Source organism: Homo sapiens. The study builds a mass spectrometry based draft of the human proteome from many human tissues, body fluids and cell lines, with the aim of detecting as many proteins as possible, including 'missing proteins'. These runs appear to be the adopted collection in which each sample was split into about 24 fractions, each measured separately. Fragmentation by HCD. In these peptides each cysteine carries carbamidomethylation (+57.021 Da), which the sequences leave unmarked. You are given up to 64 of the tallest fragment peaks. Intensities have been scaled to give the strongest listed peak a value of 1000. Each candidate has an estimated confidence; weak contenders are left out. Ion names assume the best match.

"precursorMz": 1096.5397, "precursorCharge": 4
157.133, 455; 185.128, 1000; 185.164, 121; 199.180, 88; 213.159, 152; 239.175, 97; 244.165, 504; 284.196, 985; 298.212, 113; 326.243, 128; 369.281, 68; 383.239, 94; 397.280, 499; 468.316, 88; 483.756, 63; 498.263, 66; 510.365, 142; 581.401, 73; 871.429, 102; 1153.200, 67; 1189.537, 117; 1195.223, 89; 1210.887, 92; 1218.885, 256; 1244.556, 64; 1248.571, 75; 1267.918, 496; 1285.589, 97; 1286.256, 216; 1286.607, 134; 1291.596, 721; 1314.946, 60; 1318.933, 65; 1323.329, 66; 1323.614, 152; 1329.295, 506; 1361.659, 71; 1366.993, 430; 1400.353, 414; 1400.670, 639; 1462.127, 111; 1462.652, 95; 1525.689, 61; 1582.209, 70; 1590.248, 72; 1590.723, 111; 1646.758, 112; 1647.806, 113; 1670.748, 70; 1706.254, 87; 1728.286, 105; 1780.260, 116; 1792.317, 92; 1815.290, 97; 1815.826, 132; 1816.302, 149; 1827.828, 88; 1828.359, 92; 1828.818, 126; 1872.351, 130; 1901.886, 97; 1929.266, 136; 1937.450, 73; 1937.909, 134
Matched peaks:
- y27(2+), 1590.723
- y31(2+), 1828.359
- y32(2+) +F, 1901.886
- y36(3+), 1400.353
- b2 +AL, 185.128
- b3 +V, 284.196
- b4 +L, 397.280
- b5 +I, 510.365
- b6 +A, 581.401
- y27-NH3(2+), 1582.209
- a2, 157.133
- LIA internal, 298.212
- LVL internal, 326.243
Proposed sequence: ALVLIAFAQYLQQCPFEDHVKLVNEVTEFAKTCVADES [60%] or anything else [40%]
Measured neutral mass: 4382.130 Da